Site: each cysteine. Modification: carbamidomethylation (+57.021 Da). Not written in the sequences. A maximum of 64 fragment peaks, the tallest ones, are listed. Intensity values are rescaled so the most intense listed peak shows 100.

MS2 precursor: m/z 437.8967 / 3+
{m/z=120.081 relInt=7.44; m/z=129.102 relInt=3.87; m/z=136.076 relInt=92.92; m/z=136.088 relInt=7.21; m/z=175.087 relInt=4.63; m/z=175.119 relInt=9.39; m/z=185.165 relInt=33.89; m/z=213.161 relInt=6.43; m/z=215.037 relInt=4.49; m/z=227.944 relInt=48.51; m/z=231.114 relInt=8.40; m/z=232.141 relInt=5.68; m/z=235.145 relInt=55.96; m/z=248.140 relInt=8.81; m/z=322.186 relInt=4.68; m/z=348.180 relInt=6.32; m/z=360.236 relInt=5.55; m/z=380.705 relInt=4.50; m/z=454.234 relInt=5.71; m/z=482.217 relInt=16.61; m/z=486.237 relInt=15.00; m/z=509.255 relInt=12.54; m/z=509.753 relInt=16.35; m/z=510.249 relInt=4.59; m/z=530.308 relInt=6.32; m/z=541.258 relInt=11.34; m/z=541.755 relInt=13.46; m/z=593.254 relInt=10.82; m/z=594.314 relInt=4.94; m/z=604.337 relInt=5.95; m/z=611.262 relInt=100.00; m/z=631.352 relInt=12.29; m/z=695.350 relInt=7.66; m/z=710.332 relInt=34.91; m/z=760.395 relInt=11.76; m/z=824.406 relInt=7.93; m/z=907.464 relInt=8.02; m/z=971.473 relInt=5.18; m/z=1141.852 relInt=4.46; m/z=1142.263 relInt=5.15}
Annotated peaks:
y1 +R 175.12
y2 +G 232.14
y3 +K 360.24
y5 +SM(ox) 594.31
y6 +T 695.35
y6++ 348.18
y7 +E 824.41
y8 +F 971.47
y8++ 486.24
b2 +LV 213.16
y5-CH4SO 530.31
y6-CH4SO 631.35
y7-CH4SO 760.40
y8-CH4SO 907.46
y9-H2O++ 541.26
y9-NH3++ 541.76
a2 185.17
imm F 120.08
Putative peptide: LVQFETSM(ox)KGR
Posterior probability: 99%
Lower-ranked matches: none
Modifications: oxidation on M8; Formula: C56H94N16O18S; Mass error: +2.3 ppm; Share of listed intensity explained: 28%; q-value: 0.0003; Residues the ladder does not order: L1-V2, S7-M8

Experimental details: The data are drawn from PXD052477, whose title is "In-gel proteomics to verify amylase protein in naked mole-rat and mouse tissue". Species in the dataset: Mus musculus and Heterocephalus glaber. Experimental condition: extract: in-gel tryptic digest. The protein sample was treated with trypsin for digestion. Setup: Orbitrap Exploris 480, HCD.